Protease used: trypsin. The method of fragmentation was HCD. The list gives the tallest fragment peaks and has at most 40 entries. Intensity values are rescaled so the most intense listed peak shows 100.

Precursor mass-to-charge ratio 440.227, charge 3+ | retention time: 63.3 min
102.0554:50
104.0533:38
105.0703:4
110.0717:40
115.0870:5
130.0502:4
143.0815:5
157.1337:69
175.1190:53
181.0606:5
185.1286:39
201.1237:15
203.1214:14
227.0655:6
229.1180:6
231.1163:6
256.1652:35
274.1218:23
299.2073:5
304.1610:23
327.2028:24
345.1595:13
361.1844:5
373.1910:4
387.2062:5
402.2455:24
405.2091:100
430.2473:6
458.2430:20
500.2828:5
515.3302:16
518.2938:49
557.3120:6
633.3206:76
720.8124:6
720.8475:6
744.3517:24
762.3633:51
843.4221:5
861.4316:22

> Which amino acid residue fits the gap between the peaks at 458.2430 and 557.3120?
The peaks are 99.0690 apart, matching valine (V) with residue mass 99.0684.

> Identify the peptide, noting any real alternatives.
ALAAMVEDLTER - 0.99

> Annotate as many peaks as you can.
[(102.0554, "E immonium"), (104.0533, "M immonium"), (115.0870, "internal AA-CO"), (143.0815, "internal AA"), (157.1337, "a2"), (175.1190, "y1"), (185.1286, "b2"), (201.1237, "internal VE-CO"), (203.1214, "internal MV-CO"), (229.1180, "internal VE"), (231.1163, "internal MV"), (256.1652, "b3"), (274.1218, "internal AAM"), (299.2073, "a4"), (304.1610, "y2"), (327.2028, "b4"), (373.1910, "internal AAMV"), (387.2062, "internal LAAM"), (405.2091, "y3"), (430.2473, "a5"), (458.2430, "b5"), (500.2828, "y4-H2O"), (518.2938, "y4"), (557.3120, "b6"), (633.3206, "y5"), (744.3517, "y6-H2O"), (762.3633, "y6"), (843.4221, "y7-H2O"), (861.4316, "y7")]

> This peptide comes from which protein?
Zinc finger and SCAN domain-containing protein 25 (ZSCAN25, Q6NSZ9), residues 112 to 123.

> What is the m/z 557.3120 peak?
m/z 557.3120 is due to b6, that is, the first 6 residues (ALAAMV), charge 1+.

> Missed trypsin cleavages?
It has none.

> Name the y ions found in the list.
y1, y2, y3, y4, y5, y6 and y7.